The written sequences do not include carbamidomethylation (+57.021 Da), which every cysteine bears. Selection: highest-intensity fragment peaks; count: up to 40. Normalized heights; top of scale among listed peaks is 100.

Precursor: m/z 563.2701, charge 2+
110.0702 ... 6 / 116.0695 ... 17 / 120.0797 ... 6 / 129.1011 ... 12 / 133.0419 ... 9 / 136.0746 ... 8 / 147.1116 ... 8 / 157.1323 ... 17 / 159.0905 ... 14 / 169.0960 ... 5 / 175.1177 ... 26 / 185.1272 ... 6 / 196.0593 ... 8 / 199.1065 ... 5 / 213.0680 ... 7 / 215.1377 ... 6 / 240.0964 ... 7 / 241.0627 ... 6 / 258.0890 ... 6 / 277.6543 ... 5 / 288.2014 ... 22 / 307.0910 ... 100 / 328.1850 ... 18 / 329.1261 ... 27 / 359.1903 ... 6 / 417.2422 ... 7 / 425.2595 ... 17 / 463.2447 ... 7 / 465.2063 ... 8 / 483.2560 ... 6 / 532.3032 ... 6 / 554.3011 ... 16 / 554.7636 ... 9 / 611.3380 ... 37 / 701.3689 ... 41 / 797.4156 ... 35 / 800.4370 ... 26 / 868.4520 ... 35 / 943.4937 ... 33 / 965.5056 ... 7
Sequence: CPAWWHLR
ID confidence: 0.99
Next best: none found
Mods: only the fixed ones
Molecular formula: C53H72N16O10S
Theoretical neutral mass: 1124.5338 Da
Precursor error: -7.2 ppm
Observed mass: 1124.526 Da
Ion assignments: 110.0702 imm H, 133.0419 a1, 159.0905 imm W, 175.1177 y1, 258.0890 b2, 288.2014 y2, 329.1261 b3, 425.2595 y3, 483.2560 y7^2+, 554.7636 precursor-NH3^2+, 611.3380 y4, 797.4156 y5, 868.4520 y6, 965.5056 y7

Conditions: The sample analysed here came from Flavobacterium johnsoniae UW101. Experimental condition: strain: UW101; material: soluble fraction; extract: SDS-PAGE gel bands, trypsin digest. Enzyme used for proteolysis: trypsin. Instrument for these spectra: Orbitrap Fusion Lumos.